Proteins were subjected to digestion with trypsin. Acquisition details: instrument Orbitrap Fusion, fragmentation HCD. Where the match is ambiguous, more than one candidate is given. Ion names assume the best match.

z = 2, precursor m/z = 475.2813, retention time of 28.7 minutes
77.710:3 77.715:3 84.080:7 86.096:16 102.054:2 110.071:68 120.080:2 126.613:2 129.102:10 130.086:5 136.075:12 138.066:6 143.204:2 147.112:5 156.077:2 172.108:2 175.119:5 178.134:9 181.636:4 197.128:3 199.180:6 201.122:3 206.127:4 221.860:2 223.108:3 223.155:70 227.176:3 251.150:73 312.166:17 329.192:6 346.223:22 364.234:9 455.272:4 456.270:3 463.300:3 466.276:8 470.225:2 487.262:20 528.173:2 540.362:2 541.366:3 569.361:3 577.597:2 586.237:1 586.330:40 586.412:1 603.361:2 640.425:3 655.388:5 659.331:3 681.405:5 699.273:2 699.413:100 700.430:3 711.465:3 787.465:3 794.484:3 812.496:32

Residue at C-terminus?
Arginine, symbol R.

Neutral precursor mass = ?
948.548 Da, where the mass equals 2 times (m/z − 1.00728).

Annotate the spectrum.
86.096 immonium L/I | 110.071 immonium H | 175.119 y1 | 199.180 internal LL-CO | 223.155 a2 | 227.176 internal LL | 251.150 b2 | 312.166 y3-NH3 | 329.192 y3 | 346.223 b3-H2O | 364.234 b3 | 463.300 b4 | 466.276 p-H2O++ | 487.262 y5 | 586.330 y6 | 603.361 b6-H2O | 681.405 y7-H2O | 699.413 y7 | 794.484 y8-H2O | 812.496 y8

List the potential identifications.
HLLVGTPGR
Conf.: confident